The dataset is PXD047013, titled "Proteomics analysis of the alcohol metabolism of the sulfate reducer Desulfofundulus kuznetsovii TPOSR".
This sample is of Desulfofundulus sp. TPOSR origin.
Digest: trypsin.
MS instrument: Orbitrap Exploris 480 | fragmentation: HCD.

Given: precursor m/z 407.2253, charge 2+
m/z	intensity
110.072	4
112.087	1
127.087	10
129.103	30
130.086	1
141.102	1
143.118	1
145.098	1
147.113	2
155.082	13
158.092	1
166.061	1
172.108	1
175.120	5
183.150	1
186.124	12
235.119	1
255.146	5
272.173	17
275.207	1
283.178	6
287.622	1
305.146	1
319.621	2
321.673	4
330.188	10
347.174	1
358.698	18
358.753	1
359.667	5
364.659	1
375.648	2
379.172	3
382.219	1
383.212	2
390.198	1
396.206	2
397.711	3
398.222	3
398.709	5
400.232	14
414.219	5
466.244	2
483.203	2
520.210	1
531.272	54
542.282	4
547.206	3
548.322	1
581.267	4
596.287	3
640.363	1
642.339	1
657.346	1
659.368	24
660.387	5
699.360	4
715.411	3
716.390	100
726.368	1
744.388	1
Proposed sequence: PGKMQPR, probability 0.99
Modified residues: none
Intensity explained: 76%
Bond coverage: 6 of 6
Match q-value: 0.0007
From protein: Glycolate oxidase iron-sulfur subunit (SAMN02745219_02945, A0A1M6KQL2)
Position in protein: 138-144
Order taken from the database: none
Labelled peaks: {"112.09": "immonium R-NH3", "127.09": "a2", "155.08": "b2", "158.09": "y1-NH3", "175.12": "y1", "186.12": "internal GK", "255.15": "y2-NH3", "272.17": "y2", "283.18": "b3", "321.67": "y5-NH3 2+", "330.19": "y5 2+", "358.70": "y6 2+", "382.22": "y3-H2O", "396.21": "b4-H2O", "398.22": "precursor-H2O 2+", "398.71": "precursor-NH3 2+", "400.23": "y3", "414.22": "b4", "531.27": "y4", "542.28": "b5", "642.34": "y5-NH3", "659.37": "y5", "699.36": "y6-NH3", "716.39": "y6"}